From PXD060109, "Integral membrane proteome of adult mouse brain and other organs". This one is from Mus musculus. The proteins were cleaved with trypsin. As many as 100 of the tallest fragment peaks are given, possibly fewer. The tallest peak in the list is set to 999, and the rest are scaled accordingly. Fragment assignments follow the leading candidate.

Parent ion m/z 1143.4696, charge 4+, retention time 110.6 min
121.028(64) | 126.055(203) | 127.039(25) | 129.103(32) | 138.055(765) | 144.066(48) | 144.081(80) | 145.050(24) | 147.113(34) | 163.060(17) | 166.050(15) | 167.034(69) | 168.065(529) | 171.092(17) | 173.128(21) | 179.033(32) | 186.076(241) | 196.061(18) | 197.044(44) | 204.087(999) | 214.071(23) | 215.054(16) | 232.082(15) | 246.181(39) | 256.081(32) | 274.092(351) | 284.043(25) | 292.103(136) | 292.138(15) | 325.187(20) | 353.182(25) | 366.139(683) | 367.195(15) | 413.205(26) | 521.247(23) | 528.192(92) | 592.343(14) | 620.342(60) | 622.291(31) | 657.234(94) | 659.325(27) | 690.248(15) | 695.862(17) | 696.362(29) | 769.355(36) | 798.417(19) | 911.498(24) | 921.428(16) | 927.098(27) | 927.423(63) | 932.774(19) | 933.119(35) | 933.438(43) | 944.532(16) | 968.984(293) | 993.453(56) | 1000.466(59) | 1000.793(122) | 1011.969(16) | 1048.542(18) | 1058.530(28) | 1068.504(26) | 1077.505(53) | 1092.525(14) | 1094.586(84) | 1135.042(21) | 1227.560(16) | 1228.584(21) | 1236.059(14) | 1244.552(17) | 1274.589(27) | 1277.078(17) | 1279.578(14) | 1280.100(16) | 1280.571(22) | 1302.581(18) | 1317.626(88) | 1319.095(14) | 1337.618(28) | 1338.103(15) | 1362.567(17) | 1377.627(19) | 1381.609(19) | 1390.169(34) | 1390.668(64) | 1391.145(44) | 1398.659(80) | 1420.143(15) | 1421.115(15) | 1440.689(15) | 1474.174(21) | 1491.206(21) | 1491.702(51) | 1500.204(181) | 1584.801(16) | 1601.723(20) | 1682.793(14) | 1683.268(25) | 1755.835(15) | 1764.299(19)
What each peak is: nothing assigned
Top candidate: unidentified